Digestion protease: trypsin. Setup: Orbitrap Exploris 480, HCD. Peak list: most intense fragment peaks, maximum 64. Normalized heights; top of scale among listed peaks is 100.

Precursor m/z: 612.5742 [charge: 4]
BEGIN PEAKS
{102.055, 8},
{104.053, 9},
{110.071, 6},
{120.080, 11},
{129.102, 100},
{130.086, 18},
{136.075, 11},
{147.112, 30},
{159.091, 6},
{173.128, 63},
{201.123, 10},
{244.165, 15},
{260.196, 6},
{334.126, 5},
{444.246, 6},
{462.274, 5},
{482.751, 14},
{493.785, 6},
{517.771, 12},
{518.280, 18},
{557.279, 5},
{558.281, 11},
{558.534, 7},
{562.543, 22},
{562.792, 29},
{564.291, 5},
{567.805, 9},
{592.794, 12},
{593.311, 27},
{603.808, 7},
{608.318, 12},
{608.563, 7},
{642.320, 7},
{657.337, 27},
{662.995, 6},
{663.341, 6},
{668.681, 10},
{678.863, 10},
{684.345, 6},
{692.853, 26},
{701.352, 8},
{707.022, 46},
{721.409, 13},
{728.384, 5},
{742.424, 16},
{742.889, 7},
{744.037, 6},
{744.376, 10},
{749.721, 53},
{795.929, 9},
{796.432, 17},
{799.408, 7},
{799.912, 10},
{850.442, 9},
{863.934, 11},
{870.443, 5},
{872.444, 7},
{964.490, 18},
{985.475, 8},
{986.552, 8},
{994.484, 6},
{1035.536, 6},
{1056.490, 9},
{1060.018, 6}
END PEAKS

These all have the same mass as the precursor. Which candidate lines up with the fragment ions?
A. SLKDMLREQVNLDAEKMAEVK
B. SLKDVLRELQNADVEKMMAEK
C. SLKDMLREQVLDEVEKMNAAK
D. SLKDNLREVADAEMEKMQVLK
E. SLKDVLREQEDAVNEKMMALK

It is E, SLKDVLREQEDAVNEKMMALK.

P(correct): 99%
Identified fragments:
147.11 → y1 +K
260.20 → y2 +L
462.27 → y4 +MA
593.31 → y5 +M
721.41 → y6 +K
850.44 → y7 +E
964.49 → y8 +N
482.75 → y8^2
567.81 → y10^2 +AV
668.68 → y17^3
1060.02 → y18^2 +D
707.02 → y18^3
749.72 → y19^3 +K
562.54 → y19^4
201.12 → b2 +SL
444.25 → b4 +KD
657.34 → b11^2
692.85 → b12^2 +A
799.41 → b14^2 +VN
863.93 → b15^2 +E
129.10 → y1-H2O
130.09 → y1-NH3
684.35 → b12-NH3^2
173.13 → a2
608.32 → parent-NH3^4
334.13 → int MMA
102.06 → imm(E)
104.05 → imm(M)
562.79 → y19^4 isotope
608.56 → parent-NH3^4 isotope
799.91 → b14^2 isotope